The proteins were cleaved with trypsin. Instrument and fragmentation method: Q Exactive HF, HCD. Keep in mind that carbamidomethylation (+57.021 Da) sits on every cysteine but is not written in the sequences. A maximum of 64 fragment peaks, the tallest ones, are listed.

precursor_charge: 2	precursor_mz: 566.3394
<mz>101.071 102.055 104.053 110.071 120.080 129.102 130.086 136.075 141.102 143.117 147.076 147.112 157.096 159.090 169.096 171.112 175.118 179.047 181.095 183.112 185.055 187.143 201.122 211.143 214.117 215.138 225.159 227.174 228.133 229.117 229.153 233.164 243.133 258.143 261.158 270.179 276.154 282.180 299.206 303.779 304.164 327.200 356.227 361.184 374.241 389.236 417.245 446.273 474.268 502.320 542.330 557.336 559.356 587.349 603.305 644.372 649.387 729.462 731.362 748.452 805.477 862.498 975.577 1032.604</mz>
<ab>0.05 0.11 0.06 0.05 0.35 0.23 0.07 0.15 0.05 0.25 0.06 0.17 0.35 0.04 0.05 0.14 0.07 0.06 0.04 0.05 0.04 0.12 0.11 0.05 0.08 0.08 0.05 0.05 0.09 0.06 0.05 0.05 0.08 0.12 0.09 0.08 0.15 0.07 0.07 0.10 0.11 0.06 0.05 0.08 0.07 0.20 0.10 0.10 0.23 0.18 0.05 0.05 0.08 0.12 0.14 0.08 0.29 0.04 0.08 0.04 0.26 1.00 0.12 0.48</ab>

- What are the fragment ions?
  102.055 = immonium E, 120.080 = immonium F, 129.102 = a2, 130.086 = y1-NH3, 143.117 = int(GL-CO), 147.112 = y1, 157.096 = b2, 171.112 = int(GL), 214.117 = int(GGV), 215.138 = int(IE-CO), 227.174 = int(LI), 228.133 = int(GLG), 233.164 = int(FL-CO), 243.133 = int(IE), 258.143 = y2-H2O, 261.158 = int(FL), 270.179 = b3, 276.154 = y2, 299.206 = a4, 304.164 = int(GVF), 327.200 = b4, 361.184 = int(GGVF), 374.241 = int(FLI), 389.236 = y3, 417.245 = int(GVFL), 502.320 = y4, 557.336 = precursor-H2O^2+, 649.387 = y5, 748.452 = y6, 805.477 = y7, 862.498 = y8, 975.577 = y9, 1032.604 = y10

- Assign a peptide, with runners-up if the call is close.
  {"VGLGGVFLIEK": "99%"}

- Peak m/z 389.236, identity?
  The ion at m/z 389.236 is y3, corresponding to the last 3 residues (IEK), charge 1+.

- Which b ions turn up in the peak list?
  b2, b3 and b4.

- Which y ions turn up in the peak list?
  y1, y2, y3, y4, y5, y6, y7, y8, y9 and y10.